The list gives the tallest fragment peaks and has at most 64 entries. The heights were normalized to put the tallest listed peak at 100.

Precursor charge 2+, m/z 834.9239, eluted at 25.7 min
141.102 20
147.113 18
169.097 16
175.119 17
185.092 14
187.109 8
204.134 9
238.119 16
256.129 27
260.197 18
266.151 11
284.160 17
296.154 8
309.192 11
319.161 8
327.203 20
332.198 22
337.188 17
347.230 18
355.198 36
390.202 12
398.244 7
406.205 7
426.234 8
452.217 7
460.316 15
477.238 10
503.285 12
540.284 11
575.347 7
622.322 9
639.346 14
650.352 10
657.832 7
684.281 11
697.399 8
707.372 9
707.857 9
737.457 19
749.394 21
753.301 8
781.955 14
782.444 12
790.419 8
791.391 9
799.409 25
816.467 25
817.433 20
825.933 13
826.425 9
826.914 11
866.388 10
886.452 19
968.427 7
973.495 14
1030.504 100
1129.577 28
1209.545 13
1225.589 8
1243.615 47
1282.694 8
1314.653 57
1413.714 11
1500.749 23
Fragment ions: 147.11: y1, 260.20: y2, 347.23: y3, 460.32: y4, 575.35: y5, 749.39: y6, 886.45: y7, 973.50: y8, 1030.50: y9, 1129.58: y10, 1243.62: y11, 1314.65: y12, 657.83: y12^2+, 1413.71: y13, 707.37: y13^2+, 1500.75: y14, 799.41: y15^2+, 169.10: b2, 256.13: b3, 355.20: b4, 426.23: b5, 540.28: b6, 639.35: b7, 1209.55: b12, 1225.59: y11-H2O, 238.12: b3-H2O, 337.19: b4-H2O, 622.32: b7-NH3, 452.22: b10-NH3^2+, 141.10: a2, 327.20: a4, 398.24: a5, 825.93: p-H2O^2+, 826.43: p-NH3^2+, 185.09: int. PS, 187.11: int. SV, 266.15: int. PSV-H2O, 284.16: int. PSV
Match: APSVANVGSHC[Propionamide]DLSLK, fairly high
Modified residues: propionamide on C11 | Monoisotopic mass: 1667.8301 Da | Precursor mass error: +1.9 ppm | Backbone bonds with an ion: 15 of 15 | From protein: Filamin-A (FLNA, P21333) | Residues: 2150-2165 | Order taken from the database: none

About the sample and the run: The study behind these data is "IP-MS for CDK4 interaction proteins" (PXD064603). The sample comes from Homo sapiens. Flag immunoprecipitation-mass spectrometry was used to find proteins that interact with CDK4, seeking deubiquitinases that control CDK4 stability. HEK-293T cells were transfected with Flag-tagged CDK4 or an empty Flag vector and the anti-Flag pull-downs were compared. Recorded for this sample: strain: HEK-293T; material: cells; genotype: Flag empty vector; treatment: anti-Flag immunoprecipitation; time: 48 h after transfection; extract: Flag M2-agarose pull-down, SDS-PAGE. Digested with trypsin. Setup: Orbitrap Fusion Lumos, HCD.